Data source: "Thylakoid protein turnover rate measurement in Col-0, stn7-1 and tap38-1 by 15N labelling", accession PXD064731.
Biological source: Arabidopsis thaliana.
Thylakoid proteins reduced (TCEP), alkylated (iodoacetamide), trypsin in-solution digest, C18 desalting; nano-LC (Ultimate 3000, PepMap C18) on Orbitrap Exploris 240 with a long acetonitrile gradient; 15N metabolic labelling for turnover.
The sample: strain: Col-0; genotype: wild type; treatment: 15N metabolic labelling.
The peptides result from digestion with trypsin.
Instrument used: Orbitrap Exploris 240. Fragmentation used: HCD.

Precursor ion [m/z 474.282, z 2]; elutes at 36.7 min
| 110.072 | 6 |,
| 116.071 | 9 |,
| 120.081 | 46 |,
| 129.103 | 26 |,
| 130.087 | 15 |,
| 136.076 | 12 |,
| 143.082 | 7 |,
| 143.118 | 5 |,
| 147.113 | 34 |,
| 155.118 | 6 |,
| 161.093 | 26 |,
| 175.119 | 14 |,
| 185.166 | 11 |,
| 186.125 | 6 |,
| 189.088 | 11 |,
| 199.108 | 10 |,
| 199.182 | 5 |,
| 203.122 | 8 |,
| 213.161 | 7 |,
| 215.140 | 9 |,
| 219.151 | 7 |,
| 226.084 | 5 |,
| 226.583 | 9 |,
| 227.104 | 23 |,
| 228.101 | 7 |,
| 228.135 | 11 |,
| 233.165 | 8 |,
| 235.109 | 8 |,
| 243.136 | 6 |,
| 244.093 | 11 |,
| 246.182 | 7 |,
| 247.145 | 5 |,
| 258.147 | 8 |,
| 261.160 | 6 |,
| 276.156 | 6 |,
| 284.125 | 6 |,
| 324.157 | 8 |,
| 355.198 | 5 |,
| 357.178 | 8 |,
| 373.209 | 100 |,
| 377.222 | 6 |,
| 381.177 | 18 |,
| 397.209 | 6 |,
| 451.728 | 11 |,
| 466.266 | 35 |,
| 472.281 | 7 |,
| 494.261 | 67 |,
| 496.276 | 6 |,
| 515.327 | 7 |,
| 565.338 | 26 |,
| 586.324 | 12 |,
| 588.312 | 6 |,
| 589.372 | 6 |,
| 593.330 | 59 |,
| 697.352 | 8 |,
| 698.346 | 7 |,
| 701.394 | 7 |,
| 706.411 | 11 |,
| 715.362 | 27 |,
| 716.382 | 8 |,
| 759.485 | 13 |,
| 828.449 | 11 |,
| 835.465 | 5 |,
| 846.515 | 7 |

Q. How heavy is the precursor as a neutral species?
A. 946.549 Da = 2 × (m/z − 1.00728).

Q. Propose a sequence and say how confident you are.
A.
- TSGILVMVK (firm, 99%)

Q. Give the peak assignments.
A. y1-H2O+ at 129.103, y1-NH3+ at 130.087, y1+ at 147.113, a2+ at 161.093, b2+ at 189.088, b3-H2O+ at 228.101, y2+ at 246.182, y3+ at 377.222, b5+ at 472.281, y5+ at 589.372, y7+ at 759.485, y8+ at 846.515

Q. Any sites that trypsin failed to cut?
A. Count: 0.

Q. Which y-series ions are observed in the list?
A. y1, y2, y3, y5, y7 and y8.